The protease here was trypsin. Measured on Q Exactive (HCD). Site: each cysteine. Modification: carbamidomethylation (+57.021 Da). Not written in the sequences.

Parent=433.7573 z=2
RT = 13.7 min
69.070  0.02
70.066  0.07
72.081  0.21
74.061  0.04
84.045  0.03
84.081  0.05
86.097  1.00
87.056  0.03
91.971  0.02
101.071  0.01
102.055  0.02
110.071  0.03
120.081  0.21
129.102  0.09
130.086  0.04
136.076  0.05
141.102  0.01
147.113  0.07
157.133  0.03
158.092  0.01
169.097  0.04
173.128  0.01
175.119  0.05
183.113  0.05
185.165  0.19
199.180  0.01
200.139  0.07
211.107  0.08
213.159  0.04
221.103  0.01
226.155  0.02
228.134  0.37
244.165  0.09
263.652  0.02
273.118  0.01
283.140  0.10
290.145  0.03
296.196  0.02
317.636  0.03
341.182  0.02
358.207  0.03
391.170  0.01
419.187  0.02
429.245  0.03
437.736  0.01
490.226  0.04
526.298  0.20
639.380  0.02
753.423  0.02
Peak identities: 147.113 y1 +K; 244.165 y2 +P; 358.207 y3 +N; 429.245 y4 +A; 526.298 y5 +P; 263.652 y5(2+); 639.380 y6 +I; 753.423 y7 +N; 228.134 b2 +IN; 129.102 y1-H2O; 130.086 y1-NH3; 226.155 y2-H2O; 341.182 y3-NH3; 211.107 b2-NH3; 200.139 a2; 141.102 int. PA-CO; 169.097 int. PA; 283.140 int. PAN; 70.066 imm(P); 84.081 imm(K-NH3); 86.097 imm(L/I); 87.056 imm(N)
Proposed peptide: INIPANPK
Assignment confidence: 0.99
Modified residues: none; Chemical formula: C39H67N11O11; Bonds covered: 7 of 7; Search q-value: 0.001